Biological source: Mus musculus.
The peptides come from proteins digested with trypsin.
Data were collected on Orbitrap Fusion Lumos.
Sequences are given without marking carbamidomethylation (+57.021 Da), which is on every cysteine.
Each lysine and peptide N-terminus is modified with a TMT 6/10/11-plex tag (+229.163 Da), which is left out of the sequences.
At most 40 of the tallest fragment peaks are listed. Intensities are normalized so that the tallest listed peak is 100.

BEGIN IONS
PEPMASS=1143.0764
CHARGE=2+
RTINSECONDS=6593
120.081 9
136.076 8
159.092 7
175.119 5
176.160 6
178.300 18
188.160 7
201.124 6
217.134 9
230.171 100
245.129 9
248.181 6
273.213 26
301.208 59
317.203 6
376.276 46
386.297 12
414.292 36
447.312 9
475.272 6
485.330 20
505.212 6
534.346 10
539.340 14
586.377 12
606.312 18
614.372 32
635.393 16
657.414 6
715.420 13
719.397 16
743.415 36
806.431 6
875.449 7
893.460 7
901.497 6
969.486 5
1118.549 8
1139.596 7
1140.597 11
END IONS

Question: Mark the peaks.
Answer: y1 at 376.28; y2 at 447.31; y3 at 534.35; y4 at 635.39; y8 at 1139.60; b1 at 301.21; b2 at 414.29; b3 at 485.33; b4 at 614.37; b5 at 743.42; a1 at 273.21; a2 at 386.30; a4 at 586.38; a5 at 715.42; internal-PF-CO at 217.13; internal-PF at 245.13; internal-PFME at 505.21; immonium F at 120.08; immonium W at 159.09; cleaved tag at 230.17

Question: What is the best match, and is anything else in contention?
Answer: ALAEEWGCPFMETSAK
Est. probability: 0.99
Alternatives: nothing close

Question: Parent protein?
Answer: Ras-related protein Rap-2a (Rap2a, Q80ZJ1), residues 133 to 148.

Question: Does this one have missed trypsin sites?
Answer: The peptide contains none.

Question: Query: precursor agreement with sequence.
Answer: That is an error of +4.8 ppm, since the calculated m/z is 1143.0710.

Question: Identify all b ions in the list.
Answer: b1, b2, b3, b4 and b5.